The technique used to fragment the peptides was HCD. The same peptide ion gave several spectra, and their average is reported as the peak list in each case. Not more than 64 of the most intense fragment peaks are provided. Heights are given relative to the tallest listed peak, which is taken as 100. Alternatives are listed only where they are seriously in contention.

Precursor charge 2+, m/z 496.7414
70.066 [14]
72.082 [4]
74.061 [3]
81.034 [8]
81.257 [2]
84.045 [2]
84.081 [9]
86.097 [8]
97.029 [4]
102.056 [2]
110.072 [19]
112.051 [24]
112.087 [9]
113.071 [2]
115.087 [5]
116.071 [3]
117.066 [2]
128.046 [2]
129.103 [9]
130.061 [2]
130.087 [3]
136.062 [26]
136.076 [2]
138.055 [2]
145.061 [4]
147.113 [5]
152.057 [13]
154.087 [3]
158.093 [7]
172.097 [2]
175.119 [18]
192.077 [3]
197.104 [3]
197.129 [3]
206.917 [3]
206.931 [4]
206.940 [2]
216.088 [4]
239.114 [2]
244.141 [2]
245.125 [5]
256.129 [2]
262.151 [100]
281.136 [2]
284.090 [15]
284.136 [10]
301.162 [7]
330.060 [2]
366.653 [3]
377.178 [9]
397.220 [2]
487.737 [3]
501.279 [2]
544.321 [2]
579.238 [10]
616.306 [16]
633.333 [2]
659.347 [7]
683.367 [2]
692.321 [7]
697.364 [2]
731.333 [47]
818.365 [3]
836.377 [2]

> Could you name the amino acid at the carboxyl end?
Arginine, i.e. R.

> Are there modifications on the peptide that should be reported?
None.

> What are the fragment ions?
y1 +R = 175.119; y2 +S = 262.151; y3 +D = 377.178; y5 +SD = 579.238; y6 +L = 692.321; b2 +SG = 145.061; b3 +R = 301.162; b5 +LS = 501.279; b6 +D = 616.306; b7 +D = 731.333; b8 +S = 818.365; y1-NH3 = 158.093; y2-H2O = 244.141; y2-NH3 = 245.125; b3-NH3 = 284.136; b4-NH3 = 397.220; a2 = 117.066; prec-H2O 2+ = 487.737; immonium L/I = 86.097; immonium R-NH3 = 112.087

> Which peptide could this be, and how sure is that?
SGRLSDDSR (confidence 0.99)